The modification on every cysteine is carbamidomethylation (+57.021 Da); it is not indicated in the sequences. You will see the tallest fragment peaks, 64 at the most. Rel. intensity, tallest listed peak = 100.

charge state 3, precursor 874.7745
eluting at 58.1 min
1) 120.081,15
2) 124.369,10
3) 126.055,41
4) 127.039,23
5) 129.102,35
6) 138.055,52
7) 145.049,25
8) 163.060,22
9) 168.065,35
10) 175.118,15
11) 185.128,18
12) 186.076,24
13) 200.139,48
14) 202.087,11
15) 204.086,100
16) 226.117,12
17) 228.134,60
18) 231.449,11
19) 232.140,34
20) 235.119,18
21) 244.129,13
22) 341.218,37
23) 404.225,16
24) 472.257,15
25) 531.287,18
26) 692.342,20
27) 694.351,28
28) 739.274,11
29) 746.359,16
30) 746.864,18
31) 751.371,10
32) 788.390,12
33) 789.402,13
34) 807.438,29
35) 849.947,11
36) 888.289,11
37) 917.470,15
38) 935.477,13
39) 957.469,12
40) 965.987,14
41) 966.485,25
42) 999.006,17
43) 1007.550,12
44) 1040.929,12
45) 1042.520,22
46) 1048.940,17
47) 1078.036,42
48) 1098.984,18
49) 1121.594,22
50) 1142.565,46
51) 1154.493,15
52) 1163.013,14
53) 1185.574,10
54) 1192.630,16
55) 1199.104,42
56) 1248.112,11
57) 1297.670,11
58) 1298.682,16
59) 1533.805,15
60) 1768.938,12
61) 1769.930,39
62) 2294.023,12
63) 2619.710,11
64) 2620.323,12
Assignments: y1 at 175.118, y2 at 232.140, y5 at 531.287, y6 at 694.351, y7 at 807.438, y7++ at 404.225, y9 at 1007.550, y10 at 1121.594, y11 at 1192.630, y14 at 1533.805, y16++ at 917.470, y17++ at 965.987, b2 at 244.129, b6 at 692.342, b7 at 789.402, b13++ at 751.371, y17-NH3++ at 957.469, b2-H2O at 226.117, imm F at 120.081, y17++ iso1 at 966.485
Best hit: KN(+0.98)AMFVPHYNLNANSIIYALN(+0.98)GR - strong
Mods: deamidation on N2 and deamidation on N21
Chemical formula: C118H180N32O34S
Calculated mass: 2621.3060 Da
Mass error: -1.7 ppm
Matched intensity: 25%
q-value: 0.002

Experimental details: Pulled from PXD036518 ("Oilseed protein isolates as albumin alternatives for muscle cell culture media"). The sample: organism: Glycine max; material: soybean protein isolate; extract: alkaline extraction, acid precipitation, soluble at pH 7.2, ultrafiltration 3 kDa. Proteolysis was carried out with trypsin. Fragment spectra were generated by HCD and measured on Orbitrap Exploris 480.